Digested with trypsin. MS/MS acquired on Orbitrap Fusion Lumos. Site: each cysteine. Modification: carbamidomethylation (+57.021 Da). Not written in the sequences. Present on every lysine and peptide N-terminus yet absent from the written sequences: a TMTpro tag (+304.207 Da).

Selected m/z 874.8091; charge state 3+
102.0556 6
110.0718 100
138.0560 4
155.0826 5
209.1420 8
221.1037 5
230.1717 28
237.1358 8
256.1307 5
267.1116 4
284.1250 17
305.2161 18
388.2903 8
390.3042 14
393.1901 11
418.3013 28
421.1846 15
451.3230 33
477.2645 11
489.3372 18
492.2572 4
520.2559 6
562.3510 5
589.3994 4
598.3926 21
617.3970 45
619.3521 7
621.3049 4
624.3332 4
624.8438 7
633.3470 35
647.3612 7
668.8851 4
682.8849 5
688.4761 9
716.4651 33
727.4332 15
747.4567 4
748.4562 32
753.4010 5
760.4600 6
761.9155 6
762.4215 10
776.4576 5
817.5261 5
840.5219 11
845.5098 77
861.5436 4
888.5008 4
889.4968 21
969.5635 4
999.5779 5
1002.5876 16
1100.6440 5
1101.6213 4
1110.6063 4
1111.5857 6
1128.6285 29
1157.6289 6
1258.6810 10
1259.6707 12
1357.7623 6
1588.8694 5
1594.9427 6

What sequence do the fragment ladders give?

The precursor is at m/z 874.8091, its charge is 3+, and its neutral mass is 2621.405 Da.

y series (read from the C-terminus; start 19.018, water plus a proton):
y1 451.3230: +432.3052 = K(+304.21)
y2 598.3926: +147.0696 = F
y3 727.4332: +129.0406 = E
y4 840.5219: +113.0887 = L/I
y5 969.5635: +129.0416 = E
y7 1157.6289: +188.0654 = a gap that fits G + M, or S + T (order open)
y8 1258.6810: +101.0521 = T
y9 1357.7623: +99.0813 = V
End of the y ladder to MH+: 1264.65 = a gap, left open

The b series goes from the N-terminus, and its starting value is a proton (1.007):
b1 418.3013: +417.2940 = L/I with the terminal +304.21
b2 489.3372: +71.0359 = A
b3 617.3970: +128.0598 = Q
b4 716.4651: +99.0681 = V
b5 845.5098: +129.0447 = E
b7 999.5779: +154.0681 = a gap that fits G + P (order open)
b8 1128.6285: +129.0506 = E

From b 1128.6285, y 1357.7623 and the neutral mass: 137.03 = H

Together the steps give LAQVE[gap 154.0681]EHVT[gap 188.0654]ELEFK, with each open stretch written as its mass. Leu and Ile weigh the same, so both are written L.

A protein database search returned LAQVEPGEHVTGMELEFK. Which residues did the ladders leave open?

- PG: calculated 154.074, observed 154.0681
- GM: calculated 188.062, observed 188.0654
Calculated mass 2621.402 Da; observed 2621.405 Da.

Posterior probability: 99%
Peak assignments: y1 = 451.3230, y2 = 598.3926, y3 = 727.4332, y4 = 840.5219, y5 = 969.5635, y7 = 1157.6289, y8 = 1258.6810, y9 = 1357.7623, b1 = 418.3013, b2 = 489.3372, b3 = 617.3970, b4 = 716.4651, b5 = 845.5098, b7 = 999.5779, b8 = 1128.6285, b9^2 = 633.3470, b10^2 = 682.8849, b12^2 = 761.9155, b8-18 = 1110.6063, b9-18^2 = 624.3332, b9-17^2 = 624.8438, b12-17^2 = 753.4010, a1 = 390.3042, a3 = 589.3994, a4 = 688.4761, int PG = 155.0826, int HV-28 = 209.1420, int HV = 237.1358, int EH = 267.1116, int EPG = 284.1250, int PGEH = 421.1846, int PGEHV = 520.2559, int PGEHVT = 621.3049, E immonium = 102.0556, H immonium = 110.0718, tag ion = 305.2161, b12^2 isotope = 762.4215